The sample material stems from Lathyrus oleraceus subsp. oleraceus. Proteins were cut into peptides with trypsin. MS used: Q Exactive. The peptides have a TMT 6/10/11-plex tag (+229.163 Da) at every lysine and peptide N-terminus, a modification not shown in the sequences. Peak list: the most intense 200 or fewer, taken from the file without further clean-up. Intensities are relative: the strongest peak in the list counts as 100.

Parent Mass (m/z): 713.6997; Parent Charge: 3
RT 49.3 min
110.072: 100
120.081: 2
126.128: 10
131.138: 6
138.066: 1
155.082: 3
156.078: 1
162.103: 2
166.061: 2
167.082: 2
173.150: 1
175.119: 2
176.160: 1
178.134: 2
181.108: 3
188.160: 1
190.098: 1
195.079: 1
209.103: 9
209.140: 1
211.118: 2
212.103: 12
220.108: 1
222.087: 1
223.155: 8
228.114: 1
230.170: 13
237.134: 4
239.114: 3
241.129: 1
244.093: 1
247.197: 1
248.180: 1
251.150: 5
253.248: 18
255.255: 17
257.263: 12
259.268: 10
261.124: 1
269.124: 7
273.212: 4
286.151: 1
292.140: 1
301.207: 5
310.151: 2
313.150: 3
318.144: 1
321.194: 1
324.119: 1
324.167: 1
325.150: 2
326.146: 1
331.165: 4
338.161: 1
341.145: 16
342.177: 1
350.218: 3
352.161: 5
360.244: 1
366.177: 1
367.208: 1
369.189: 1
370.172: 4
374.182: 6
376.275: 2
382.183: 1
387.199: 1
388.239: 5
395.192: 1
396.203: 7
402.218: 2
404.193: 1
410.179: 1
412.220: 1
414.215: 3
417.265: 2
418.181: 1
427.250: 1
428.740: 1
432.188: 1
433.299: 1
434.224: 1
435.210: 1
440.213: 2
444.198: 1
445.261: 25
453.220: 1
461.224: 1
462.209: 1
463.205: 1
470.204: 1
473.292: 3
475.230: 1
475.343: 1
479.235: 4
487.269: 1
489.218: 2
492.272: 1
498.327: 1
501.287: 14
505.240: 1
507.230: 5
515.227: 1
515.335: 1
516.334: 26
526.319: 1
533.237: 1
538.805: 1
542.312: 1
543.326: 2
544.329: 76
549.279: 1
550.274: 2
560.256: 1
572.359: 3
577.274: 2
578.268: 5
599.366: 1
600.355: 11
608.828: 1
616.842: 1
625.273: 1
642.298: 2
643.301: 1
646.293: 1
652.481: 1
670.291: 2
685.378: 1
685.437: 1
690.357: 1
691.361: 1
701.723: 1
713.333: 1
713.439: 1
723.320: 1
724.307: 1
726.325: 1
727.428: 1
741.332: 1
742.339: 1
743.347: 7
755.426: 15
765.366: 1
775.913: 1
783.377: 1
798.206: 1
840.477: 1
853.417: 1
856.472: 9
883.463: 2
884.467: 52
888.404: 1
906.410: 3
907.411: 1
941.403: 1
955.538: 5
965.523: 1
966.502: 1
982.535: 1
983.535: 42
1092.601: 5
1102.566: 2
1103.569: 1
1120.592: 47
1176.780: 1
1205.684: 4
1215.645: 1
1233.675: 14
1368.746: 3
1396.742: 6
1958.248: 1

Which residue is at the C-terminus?
F, that is, phenylalanine.

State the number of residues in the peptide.
18 residues.

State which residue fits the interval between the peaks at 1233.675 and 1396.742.
The residue mass of tyrosine (Y) is 163.063, which matches the gap of 163.067.

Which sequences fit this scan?
ASGVPNEVHIYPGNTHAF (confidence 99%)

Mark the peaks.
110.072,H immonium
120.081,F immonium
126.128,reporter
131.138,reporter
155.082,internal-PG
181.108,internal-HA-CO
209.103,internal-HA
209.140,internal-VH-CO
211.118,internal-TH-CO
212.103,internal-PN
223.155,internal-HI-CO
230.170,cleaved tag
237.134,internal-VH
239.114,internal-TH
244.093,internal-NE
251.150,internal-HI
261.124,internal-YP
269.124,internal-PGN
273.212,a1
292.140,internal-THA-H2O
301.207,b1
310.151,internal-THA
318.144,internal-YPG
341.145,internal-PNE
350.218,internal-VHI
360.244,a2
366.177,internal-EVH
370.172,internal-PGNT
374.182,y3
388.239,b2
410.179,internal-GNTH
414.215,internal-HIY
417.265,a3
427.250,b3-H2O
432.188,internal-YPGN
440.213,internal-VPNE
445.261,b3
475.230,y4
507.230,internal-PGNTH
516.334,a4
526.319,b4-H2O
544.329,b4
577.274,internal-PNEVH
578.268,internal-PGNTHA
608.828,b10-NH3^2
646.293,y6
690.357,b11-NH3^2
726.325,y7-NH3
727.428,a6
743.347,y7
755.426,b6
775.913,b13^2
856.472,a7
883.463,b15^2
884.467,b7
888.404,y8-H2O
906.410,y8
907.411,y8+i
955.538,a8
965.523,b8-H2O
966.502,b8-NH3
983.535,b8
1092.601,a9
1120.592,b9
1205.684,a10
1233.675,b10
1368.746,a11
1396.742,b11

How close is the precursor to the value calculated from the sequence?
The theoretical m/z is 713.6989, which gives an error of +1.2 ppm.

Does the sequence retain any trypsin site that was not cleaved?
No site was missed.

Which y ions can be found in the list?
y3, y4, y6, y7 and y8.

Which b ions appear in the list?
b1, b2, b3, b4, b6, b7, b8, b9, b10, b11, b13 and b15.